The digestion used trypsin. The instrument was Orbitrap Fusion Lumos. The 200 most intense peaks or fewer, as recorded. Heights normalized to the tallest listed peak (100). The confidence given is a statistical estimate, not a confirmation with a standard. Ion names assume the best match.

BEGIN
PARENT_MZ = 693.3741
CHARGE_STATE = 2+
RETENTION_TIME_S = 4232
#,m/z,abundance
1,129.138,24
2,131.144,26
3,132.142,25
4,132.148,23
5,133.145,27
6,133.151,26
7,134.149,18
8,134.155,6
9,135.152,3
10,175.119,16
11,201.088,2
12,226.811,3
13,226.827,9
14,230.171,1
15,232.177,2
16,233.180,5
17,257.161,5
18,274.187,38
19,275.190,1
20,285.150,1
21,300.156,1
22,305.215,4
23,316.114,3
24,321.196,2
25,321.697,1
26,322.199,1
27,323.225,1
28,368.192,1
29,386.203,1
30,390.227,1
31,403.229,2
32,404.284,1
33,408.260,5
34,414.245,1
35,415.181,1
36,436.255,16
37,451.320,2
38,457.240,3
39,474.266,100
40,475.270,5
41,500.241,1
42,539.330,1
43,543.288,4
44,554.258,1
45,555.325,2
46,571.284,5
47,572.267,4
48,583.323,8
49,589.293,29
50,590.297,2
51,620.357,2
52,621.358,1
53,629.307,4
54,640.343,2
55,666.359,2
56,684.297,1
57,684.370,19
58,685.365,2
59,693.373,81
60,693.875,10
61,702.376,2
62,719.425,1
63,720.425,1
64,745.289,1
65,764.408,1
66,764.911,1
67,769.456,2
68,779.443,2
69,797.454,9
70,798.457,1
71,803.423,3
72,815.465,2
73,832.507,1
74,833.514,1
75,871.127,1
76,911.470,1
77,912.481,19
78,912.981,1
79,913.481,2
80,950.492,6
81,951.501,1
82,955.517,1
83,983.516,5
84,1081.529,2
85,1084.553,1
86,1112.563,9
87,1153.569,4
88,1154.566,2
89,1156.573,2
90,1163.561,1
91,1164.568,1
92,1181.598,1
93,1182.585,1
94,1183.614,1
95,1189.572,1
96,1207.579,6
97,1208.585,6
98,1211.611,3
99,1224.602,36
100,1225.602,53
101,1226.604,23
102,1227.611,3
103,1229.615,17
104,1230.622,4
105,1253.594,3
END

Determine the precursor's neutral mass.
1384.734 Da [(m/z − 1.00728) × 2].

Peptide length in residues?
9 amino acid residues.

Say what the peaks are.
y1 (175.119), y2 (274.187), y3 (403.229), y4 (474.266), y5 (589.293), y6 (702.376), y7 (803.423), y8 (950.492), b1 (436.255), b2 (583.323), b3 (684.370), b4 (797.454), b5 (912.481), b6 (983.516), b7 (1112.563), y2-NH3 (257.161), y3-NH3 (386.203), y4-NH3 (457.240), y5-H2O (571.284), y5-NH3 (572.267), b3-H2O (666.359), b4-H2O (779.443), a1 (408.260), a2 (555.325), a4 (769.456), a6 (955.517), precursor++ (693.373), internal-AE (201.088), internal-IN(+0.98)A (300.156), internal-N(+0.98)AE (316.114), internal-N(+0.98)AEV (415.181), intact tag (305.215), reporter (129.138), reporter (131.144), reporter (132.142), reporter (132.148), reporter (133.145), reporter (133.151), reporter (134.149), reporter (134.155), reporter (135.152), y2 M+1 (275.190), y4 M+1 (475.270), y5 M+1 (590.297), precursor++ M+1 (693.875), b4 M+1 (798.457), b5 M+1 (913.481), y8 M+1 (951.501)

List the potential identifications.
(+304.21)-MFTIN(+0.98)AEVR - very strong, 99%

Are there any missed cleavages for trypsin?
It has none.

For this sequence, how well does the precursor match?
Error in ppm: -0.6 (calculated m/z 693.3745).